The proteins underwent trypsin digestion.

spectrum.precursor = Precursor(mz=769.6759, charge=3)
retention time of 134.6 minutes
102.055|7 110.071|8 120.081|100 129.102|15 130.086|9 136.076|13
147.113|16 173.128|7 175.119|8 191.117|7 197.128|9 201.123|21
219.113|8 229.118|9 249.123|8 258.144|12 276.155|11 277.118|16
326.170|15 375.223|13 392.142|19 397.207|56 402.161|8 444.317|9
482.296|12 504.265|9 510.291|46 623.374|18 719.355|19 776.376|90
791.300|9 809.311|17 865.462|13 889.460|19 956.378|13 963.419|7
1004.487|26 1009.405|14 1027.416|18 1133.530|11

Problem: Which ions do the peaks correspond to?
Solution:
147.113: y(1) +K
276.155: y(2) +E
375.223: y(3) +V
504.265: y(4) +E
719.355: y(6) +SQ
776.376: y(7) +G
889.460: y(8) +L
1004.487: y(9) +D
1133.530: y(10) +E
809.311: b(8)
956.378: b(9) +F
1027.416: b(10) +A
129.102: y(1)-H2O
130.086: y(1)-NH3
258.144: y(2)-H2O
791.300: b(8)-H2O
963.419: b(10)-CH4SO
1009.405: b(10)-H2O
191.117: int(FA-CO)
201.123: int(DL-CO)
219.113: int(FA)
229.118: int(DL)
249.123: int(EF-CO)
277.118: int(EF)
392.142: int(FED)
402.161: int(GSQE)
102.055: imm(E)
120.081: imm(F)

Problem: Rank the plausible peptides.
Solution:
- SGPFM(ox)GSEFAFEDLGSQEVEK (prob. 0.99)